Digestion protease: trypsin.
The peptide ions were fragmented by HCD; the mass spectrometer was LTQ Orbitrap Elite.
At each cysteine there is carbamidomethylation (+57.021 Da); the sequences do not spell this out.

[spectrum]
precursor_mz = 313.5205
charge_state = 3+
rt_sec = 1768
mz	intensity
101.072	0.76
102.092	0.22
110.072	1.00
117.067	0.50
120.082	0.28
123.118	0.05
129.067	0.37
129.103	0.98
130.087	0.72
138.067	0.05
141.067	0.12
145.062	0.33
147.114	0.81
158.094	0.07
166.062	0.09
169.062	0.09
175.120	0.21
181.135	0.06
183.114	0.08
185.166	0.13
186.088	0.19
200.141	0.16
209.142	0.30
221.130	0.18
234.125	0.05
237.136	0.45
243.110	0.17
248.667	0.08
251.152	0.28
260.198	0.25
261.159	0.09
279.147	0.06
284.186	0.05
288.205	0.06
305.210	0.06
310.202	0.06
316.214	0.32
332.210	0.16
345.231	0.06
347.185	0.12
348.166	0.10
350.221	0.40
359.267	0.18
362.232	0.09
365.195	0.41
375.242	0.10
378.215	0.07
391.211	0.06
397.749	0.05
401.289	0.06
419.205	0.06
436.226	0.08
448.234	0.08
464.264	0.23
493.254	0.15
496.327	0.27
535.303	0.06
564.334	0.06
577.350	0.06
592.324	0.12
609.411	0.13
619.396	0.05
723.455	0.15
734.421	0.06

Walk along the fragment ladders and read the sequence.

Taking the precursor at m/z 313.5205 with its charge of 3+, we get a neutral mass of 937.540 Da.

y ions in order from the C-terminus, measured from water plus a proton (19.018):
y1 147.114: +128.096 = K
y2 260.198: +113.084 = L/I
y3 359.267: +99.069 = V
y4 496.327: +137.060 = H
y5 609.411: +113.084 = L/I
y6 723.455: +114.044 = N
The gap from the last y ion to the whole peptide (MH+) is 215.09, which corresponds to possibly N + T, or Q + S

Result: (215.09 Da)NLHVLK, incomplete where a mass is shown. Mass does not tell L from I, so L stands for either.

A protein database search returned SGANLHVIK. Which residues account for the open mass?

- SGA: calculated 215.091, observed 215.09
Its calculated mass is 937.535 Da, and the precursor gives 937.540.

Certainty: firm, 99%
Identified fragments: 110.07 -> H immonium, 117.07 -> a2, 129.10 -> y1-H2O, 130.09 -> y1-NH3, 145.06 -> b2, 147.11 -> y1, 243.11 -> int GAN, 248.67 -> y4++, 260.20 -> y2, 305.21 -> y5++, 350.22 -> int LHV, 359.27 -> y3, 362.23 -> y6++, 365.20 -> int NLH, 397.75 -> y7++, 464.26 -> int NLHV, 496.33 -> y4, 609.41 -> y5, 723.46 -> y6